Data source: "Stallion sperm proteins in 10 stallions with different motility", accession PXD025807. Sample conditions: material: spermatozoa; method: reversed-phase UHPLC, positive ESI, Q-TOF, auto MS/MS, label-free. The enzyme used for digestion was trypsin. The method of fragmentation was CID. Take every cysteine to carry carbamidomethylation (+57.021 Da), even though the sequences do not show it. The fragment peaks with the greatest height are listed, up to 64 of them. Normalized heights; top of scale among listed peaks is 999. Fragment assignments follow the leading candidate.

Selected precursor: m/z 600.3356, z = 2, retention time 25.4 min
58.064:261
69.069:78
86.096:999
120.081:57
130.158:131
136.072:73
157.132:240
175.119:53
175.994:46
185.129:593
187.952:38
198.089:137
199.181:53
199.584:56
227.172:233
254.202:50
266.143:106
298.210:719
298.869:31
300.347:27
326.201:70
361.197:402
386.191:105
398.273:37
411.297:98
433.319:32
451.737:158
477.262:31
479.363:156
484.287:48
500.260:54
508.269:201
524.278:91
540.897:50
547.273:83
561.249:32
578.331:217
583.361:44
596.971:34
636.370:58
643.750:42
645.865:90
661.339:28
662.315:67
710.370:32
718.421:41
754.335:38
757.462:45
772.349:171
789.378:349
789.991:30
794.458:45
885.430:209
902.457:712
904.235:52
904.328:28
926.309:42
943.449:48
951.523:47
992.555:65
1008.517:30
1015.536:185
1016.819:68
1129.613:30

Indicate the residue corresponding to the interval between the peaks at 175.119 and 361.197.
The spacing of 186.078 matches tryptophan (W), whose residue mass is 186.079.

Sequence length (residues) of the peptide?
9 amino acid residues.

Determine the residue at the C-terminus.
That is arginine (R).

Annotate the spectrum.
86.10: imm. L/I | 157.13: a2 | 175.12: y1 | 185.13: b2 | 199.18: LI-CO internal | 227.17: LI internal | 298.21: b3 | 361.20: y2 | 411.30: b4 | 451.74: y6++ | 508.27: y7++ | 547.27: y3 | 636.37: b6-NH3 | 772.35: y5-NH3 | 789.38: y5 | 885.43: y6-NH3 | 902.46: y6 | 1008.52: b8-NH3 | 1015.54: y7

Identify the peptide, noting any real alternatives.
ALIIQNWWR
Conf.: 99%

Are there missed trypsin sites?
Count: 0.

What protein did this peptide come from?
U3 small nucleolar RNA-interacting protein 2 (IQCF1, F6RPC7), residues 460 to 468.